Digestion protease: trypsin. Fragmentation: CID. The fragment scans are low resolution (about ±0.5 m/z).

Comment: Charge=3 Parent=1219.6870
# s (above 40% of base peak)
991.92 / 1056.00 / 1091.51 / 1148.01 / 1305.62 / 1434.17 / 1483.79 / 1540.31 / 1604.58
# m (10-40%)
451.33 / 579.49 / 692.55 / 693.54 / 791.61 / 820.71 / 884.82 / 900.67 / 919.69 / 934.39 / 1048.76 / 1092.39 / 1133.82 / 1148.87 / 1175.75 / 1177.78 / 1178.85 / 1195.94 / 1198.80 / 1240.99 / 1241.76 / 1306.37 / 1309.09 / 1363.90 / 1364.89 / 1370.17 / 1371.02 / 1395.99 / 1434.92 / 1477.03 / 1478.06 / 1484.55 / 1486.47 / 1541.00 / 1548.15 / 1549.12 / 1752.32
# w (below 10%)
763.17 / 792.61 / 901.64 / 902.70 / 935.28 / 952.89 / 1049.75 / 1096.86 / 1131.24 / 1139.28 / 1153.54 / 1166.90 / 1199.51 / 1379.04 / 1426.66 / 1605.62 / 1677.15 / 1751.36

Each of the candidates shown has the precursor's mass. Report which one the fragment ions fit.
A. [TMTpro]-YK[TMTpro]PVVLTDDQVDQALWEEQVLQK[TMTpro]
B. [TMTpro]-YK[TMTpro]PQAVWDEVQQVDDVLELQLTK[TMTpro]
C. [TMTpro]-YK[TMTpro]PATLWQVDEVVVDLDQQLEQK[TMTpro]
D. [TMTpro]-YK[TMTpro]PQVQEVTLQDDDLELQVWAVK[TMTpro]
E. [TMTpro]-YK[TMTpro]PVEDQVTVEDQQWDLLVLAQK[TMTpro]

The answer is A.

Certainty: near certain
What each peak is: y1 = 451.33; y2 = 579.49; y3 = 692.55; y3 13C = 693.54; b8++ = 763.17; y4 = 791.61; y4 13C = 792.61; b9++ = 820.71; b10++ = 884.82; b2 = 900.67; y5-NH3 = 902.70; y5 = 919.69; b11++ = 934.39; b12++ = 991.92; y6 = 1048.76; y6 13C = 1049.75; b13++ = 1056.00; b14++ = 1091.51; b4 = 1096.86; b15++ = 1148.01; y7 = 1177.78; b5 = 1195.94; b16++ = 1240.99; b17++ = 1305.62; b6 = 1309.09; y8 = 1363.90; y8 13C = 1364.89; b18++ = 1370.17; b19++ = 1434.17; y9 = 1477.03; y9 13C = 1478.06; b20++ = 1483.79; b21++ = 1540.31